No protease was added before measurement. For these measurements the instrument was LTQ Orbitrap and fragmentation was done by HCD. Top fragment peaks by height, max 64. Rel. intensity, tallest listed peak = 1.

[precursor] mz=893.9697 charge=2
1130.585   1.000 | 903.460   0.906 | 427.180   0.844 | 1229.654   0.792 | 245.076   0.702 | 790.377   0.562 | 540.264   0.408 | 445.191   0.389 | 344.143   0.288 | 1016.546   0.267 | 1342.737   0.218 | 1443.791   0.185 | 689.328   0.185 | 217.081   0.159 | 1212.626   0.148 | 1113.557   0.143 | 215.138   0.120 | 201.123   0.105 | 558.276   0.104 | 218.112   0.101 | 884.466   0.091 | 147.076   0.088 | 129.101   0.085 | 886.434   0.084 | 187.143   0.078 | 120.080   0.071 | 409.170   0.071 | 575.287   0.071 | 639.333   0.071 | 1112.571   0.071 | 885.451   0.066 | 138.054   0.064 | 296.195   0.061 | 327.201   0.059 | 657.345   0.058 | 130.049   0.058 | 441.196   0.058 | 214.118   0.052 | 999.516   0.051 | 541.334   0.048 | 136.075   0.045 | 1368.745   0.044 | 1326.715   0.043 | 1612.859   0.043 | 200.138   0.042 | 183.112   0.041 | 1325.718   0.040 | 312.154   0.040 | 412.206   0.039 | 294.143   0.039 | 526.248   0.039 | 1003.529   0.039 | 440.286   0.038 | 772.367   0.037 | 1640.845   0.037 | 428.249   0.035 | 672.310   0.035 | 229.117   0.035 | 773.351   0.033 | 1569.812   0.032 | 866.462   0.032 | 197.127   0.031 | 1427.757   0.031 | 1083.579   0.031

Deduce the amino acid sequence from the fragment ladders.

Taking the precursor at m/z 893.9697 with its charge of 2+, we get a neutral mass of 1785.925 Da.

y series, read from the C-terminus, starting from water plus a proton (19.018):
y1 147.076: +128.058 = Q
y2 218.112: +71.036 = A
y 575.287: +357.175 = an unread stretch
y 689.328: +114.041 = N
y 790.377: +101.049 = T
y 903.460: +113.083 = L/I
y 1016.546: +113.086 = L/I
y 1130.585: +114.039 = N
y 1229.654: +99.069 = V
y 1342.737: +113.083 = L/I
y 1443.791: +101.054 = T
Last y -> MH+ (whole peptide): 343.14 = an unread stretch

b series from the N-terminal end, starting value H+ (1.007):
b2 245.076: +244.069 = possibly D + E, or M(+15.99) + P (order not shown)
b3 344.143: +99.067 = V
b4 445.191: +101.048 = T
b5 558.276: +113.085 = L/I
b6 657.345: +99.069 = V
b8 884.466: +227.121 = possibly A + R, or L/I + N, or Q + V (order not shown)
b 1368.745: +484.279 = an unread stretch
b 1569.812: +201.067 = possibly N + S (order not shown)
b 1640.845: +71.033 = A
Interval from the last b ion to the full peptide (MH+ less H2O): 128.08 = Q

From b 1368.745, y 575.287 and the neutral mass: 156.09 = R

From these steps alone: [gap 244.069]VTLVNLLTNR[gap 201.067]AQ. Mass does not tell L from I, so L stands for either.

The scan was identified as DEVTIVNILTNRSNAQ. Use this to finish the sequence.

244.069 = DE (calculated 244.070)
201.067 = SN (calculated 201.075)
The peptide's calculated mass is 1785.922 Da.

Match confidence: 99%
Assigned peaks:
y1-NH3+ 130.049
y1+ 147.076
int. VT-H2O 183.112
int. TI-CO 187.143
int. TI-H2O 197.127
int. VT 201.123
int. VN 214.118
int. TI 215.138
a2+ 217.081
y2+ 218.112
int. EV 229.117
b2+ 245.076
int. IVN 327.201
b3+ 344.143
b4-H2O+ 427.180
int. TIVN 428.249
int. IVNI 440.286
b4+ 445.191
b5-H2O+ 540.264
b5+ 558.276
y5+ 575.287
b6-H2O+ 639.333
b6+ 657.345
y6+ 689.328
y7-H2O+ 772.367
y7-NH3+ 773.351
y7+ 790.377
b8-H2O+ 866.462
b8+ 884.466
precursor-NH3++ 885.451
y8-NH3+ 886.434
y8+ 903.460
y9-NH3+ 999.516
y9+ 1016.546
y10-H2O+ 1112.571
y10-NH3+ 1113.557
y10+ 1130.585
y11+ 1229.654
y12-NH3+ 1325.718
y12-NH3+ isotope 1326.715
y12+ 1342.737
b12+ 1368.745
y13+ 1443.791
b14+ 1569.812
a15+ 1612.859
b15+ 1640.845